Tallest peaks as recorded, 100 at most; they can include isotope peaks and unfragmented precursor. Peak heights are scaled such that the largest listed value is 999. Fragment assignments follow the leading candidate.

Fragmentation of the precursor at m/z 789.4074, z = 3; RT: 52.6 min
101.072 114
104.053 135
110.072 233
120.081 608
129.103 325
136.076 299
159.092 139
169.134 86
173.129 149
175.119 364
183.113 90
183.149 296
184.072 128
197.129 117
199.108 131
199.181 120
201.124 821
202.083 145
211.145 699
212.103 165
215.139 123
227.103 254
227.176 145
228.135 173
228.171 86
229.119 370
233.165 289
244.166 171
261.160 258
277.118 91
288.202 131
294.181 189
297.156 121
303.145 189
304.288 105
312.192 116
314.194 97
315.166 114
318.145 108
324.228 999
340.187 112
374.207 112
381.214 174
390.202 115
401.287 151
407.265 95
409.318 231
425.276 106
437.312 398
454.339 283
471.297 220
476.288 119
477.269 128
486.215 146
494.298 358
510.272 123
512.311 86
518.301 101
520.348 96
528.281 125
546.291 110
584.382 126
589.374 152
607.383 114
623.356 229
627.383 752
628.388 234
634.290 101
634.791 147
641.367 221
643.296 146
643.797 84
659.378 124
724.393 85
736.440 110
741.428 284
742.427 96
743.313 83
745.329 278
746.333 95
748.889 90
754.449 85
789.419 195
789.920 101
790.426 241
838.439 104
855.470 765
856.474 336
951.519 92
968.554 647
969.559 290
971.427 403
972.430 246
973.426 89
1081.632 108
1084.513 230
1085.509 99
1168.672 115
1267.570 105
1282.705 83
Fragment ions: 175.119 y1, 288.202 y2, 401.287 y3, 627.383 y5, 314.194 y5^2, 741.428 y6, 855.470 y7, 968.554 y8, 1081.632 y9, 1168.672 y10, 1282.705 y11, 229.119 b2, 745.329 b6, 971.427 b8, 486.215 b8^2, 1084.513 b9, 643.296 b11^2, 724.393 y6-NH3, 838.439 y7-NH3, 951.519 y8-NH3, 1267.570 b11-H2O, 634.290 b11-H2O^2, 201.124 a2, 297.156 int LNS-H2O, 315.166 int LNS, 340.187 int PEL, 104.053 M immonium, 628.388 y5+i, 634.791 b11-H2O^2+i, 643.797 b11^2+i, 742.427 y6+i, 746.333 b6+i, 856.474 y7+i, 969.559 y8+i, 972.430 b8+i, 973.426 b8+2i, 1085.509 b9+i
Assignment: DLMDRNPELNSLLNNPEILR
Posterior probability: 0.99
Molecular formula: C100H168N30O34S
Calculated monoisotopic mass: 2365.2060 Da
Precursor error: -2.4 ppm
Explained intensity: 42%
Order not fixed by the main ion series: D1-L2, M3-N6, P7-E8, P16-E17

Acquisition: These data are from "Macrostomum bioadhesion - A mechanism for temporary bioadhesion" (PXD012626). The sample is from Macrostomum lignano. Footprint, tail tissue or PNA pull-down proteins reduced (DTT), alkylated (iodoacetamide), digested with trypsin, chymotrypsin, V8, LysC or LysN, ZipTip C18 cleanup; nano-HPLC C18 column coupled to Q Exactive. Sample conditions: strain: DV1. The proteins had been digested by trypsin. Tandem mass spectra were obtained on Q Exactive by means of HCD fragmentation.